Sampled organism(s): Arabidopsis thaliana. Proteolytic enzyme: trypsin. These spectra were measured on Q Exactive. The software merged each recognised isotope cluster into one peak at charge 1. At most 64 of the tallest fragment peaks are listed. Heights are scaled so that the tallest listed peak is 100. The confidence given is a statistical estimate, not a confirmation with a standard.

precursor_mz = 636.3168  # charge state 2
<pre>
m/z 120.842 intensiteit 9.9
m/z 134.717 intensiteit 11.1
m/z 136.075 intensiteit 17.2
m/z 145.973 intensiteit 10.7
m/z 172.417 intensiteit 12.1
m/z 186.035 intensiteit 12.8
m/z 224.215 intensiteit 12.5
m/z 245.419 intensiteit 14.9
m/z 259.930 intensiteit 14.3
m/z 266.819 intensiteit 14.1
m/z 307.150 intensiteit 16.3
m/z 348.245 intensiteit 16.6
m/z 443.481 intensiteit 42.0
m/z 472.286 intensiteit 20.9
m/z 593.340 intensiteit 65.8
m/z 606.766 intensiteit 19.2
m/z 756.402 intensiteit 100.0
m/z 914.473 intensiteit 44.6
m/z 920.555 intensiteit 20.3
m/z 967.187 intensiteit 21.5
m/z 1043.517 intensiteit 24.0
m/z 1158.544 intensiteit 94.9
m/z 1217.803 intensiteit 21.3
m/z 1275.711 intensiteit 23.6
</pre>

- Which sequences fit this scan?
  IDEGTYGVVYR
Est. probability: 0.99

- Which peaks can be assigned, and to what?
  136.075,immonium Y
593.340,y5
756.402,y6
914.473,y8
1043.517,y9
1158.544,y10

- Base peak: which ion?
  The peak at m/z 756.402 comes from y6, that is, the last 6 residues (YGVVYR), charge 1+.